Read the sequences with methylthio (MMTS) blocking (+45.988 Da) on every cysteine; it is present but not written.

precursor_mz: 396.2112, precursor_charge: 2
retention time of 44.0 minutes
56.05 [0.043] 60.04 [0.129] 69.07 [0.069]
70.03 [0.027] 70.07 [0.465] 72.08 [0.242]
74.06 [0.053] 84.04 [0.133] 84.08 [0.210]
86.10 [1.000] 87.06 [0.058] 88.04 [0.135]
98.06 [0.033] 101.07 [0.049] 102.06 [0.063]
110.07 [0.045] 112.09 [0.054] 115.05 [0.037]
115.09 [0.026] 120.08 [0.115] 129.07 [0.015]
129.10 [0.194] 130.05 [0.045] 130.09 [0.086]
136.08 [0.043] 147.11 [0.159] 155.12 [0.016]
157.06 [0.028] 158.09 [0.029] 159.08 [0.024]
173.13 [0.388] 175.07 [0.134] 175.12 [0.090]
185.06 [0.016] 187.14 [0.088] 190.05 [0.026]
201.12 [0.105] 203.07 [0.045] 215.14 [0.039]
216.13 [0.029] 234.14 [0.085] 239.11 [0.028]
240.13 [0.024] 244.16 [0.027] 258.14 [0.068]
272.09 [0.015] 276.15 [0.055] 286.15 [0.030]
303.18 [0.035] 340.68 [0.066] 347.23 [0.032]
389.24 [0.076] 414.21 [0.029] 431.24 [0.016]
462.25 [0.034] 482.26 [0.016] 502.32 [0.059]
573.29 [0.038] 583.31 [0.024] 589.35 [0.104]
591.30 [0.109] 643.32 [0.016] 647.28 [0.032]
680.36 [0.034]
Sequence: SLEDISK
Confidence: 90%
Could also be: DSSLLEK [5%]
Chemical formula: C33H58N8O14
Error: +0.8 ppm
Share of listed intensity explained: 52%
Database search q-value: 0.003
Protein: Conserved oligomeric Golgi complex subunit 6 (COG6, P53959)
Protein positions: 548-554
Protein's organism: Saccharomyces cerevisiae
Measured neutral mass: 790.408 Da
Order not shown by the fragments: S1-L2
Interpreted peaks (top candidate):
147.11	y1
234.14	y2
347.23	y3
462.25	y4
591.30	y5
201.12	b2
129.10	y1-18
130.09	y1-17
216.13	y2-18
573.29	y5-18
60.04	a1
173.13	a2
84.04	immonium E-18
84.08	immonium K-17
86.10	immonium L/I
88.04	immonium D
102.06	immonium E

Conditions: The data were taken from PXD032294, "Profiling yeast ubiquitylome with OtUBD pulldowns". The sample was taken from Saccharomyces cerevisiae. Recorded for this sample: material: whole cell lysate, affinity pulldown eluate; medium: YPD; time: mid-exponential phase. Protein cleavage by trypsin. The instrument in this experiment was Q Exactive.